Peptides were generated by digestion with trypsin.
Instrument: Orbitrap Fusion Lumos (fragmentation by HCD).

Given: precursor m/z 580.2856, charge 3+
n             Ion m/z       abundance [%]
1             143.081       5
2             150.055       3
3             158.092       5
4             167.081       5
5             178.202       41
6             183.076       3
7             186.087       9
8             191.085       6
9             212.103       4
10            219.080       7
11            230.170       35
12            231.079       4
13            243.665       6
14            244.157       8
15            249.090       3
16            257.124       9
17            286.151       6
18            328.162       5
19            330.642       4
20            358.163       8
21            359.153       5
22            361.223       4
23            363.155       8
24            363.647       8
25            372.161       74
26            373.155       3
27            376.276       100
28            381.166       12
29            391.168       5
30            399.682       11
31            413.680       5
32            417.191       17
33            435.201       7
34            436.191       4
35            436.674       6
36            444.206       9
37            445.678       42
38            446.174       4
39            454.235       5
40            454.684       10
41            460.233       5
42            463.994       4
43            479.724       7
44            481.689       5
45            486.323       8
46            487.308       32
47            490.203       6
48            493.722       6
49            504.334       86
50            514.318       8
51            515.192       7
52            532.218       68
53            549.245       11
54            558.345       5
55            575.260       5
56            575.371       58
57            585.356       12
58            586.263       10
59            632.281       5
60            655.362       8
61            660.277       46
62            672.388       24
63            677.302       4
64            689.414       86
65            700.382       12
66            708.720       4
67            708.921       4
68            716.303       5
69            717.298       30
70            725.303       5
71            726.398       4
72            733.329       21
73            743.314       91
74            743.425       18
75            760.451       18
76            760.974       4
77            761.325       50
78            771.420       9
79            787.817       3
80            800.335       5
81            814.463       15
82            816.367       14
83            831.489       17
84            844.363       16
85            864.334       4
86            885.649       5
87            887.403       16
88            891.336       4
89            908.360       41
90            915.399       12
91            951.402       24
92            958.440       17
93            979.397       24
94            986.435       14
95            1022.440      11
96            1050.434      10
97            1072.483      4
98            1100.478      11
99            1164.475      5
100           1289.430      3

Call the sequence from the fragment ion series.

Neutral precursor mass: 1737.835 Da, from m/z 580.2856 at charge 3+.

y ions, from the C-terminus, starting at water plus a proton (19.018):
y1 376.276: +357.258 = K(+229.16)
y2 504.334: +128.058 = Q
y3 575.371: +71.037 = A
y4 689.414: +114.043 = N
y5 760.451: +71.037 = A
y6 831.489: +71.038 = A
Whole peptide (MH+) minus the last y ion: 907.35 = a stretch of undetermined residues

b series, N-terminal end first, starting from the mass of a proton (1.007):
b2 286.151: +285.144 = a gap (could be E + R, or V + W, in either order)
b3 417.191: +131.040 = M
b4 532.218: +115.027 = D
b5 660.277: +128.059 = Q
b6 761.325: +101.048 = T
b7 908.360: +147.035 = M(+15.99)
b8 979.397: +71.037 = A
b9 1050.434: +71.037 = A
b10 1164.475: +114.041 = N
The last b ion falls 556.36 short of MH+ minus water, which corresponds to a stretch of undetermined residues

Sequence with mass gaps: (285.144 Da)MDQTM[+15.9949]AANAQK[+229.1629].

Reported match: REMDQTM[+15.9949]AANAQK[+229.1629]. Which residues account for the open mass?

285.144 = RE (calculated 285.144)
Whole peptide: calculated 1737.834 Da, measured 1737.835.

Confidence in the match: 99%
Fragment annotation: internal AA 143.081 | internal AN-CO 158.092 | internal AN 186.087 | internal M[+15.9949]A-CO 191.085 | internal M[+15.9949]A 219.080 | intact tag 230.170 | internal TM[+15.9949]-H2O 231.079 | y2-NH3++ 244.157 | internal TM[+15.9949] 249.090 | internal AAN 257.124 | b2 286.151 | internal AANA 328.162 | b5++ 330.642 | b6-H2O++ 372.161 | y1 376.276 | b6++ 381.166 | b3 417.191 | b7-H2O++ 445.678 | b7-NH3++ 446.174 | b7++ 454.684 | b8-NH3++ 481.689 | y2-H2O 486.323 | y2-NH3 487.308 | b8++ 490.203 | y2 504.334 | b4-NH3 515.192 | b4 532.218 | y3-NH3 558.345 | y3 575.371 | a5 632.281 | b5 660.277 | y4-NH3 672.388 | y4 689.414 | a6 733.329 | b6-H2O 743.314 | y5-NH3 743.425 | y5 760.451 | b6 761.325 | y6-NH3 814.463 | y6 831.489 | b7-CH4SO 844.363 | b7-NH3 891.336 | b7 908.360 | b8-CH4SO 915.399 | a8 951.402 | b8 979.397 | b9-CH4SO 986.435 | a9 1022.440 | b9 1050.434 | b10-CH4SO 1100.478 | b10 1164.475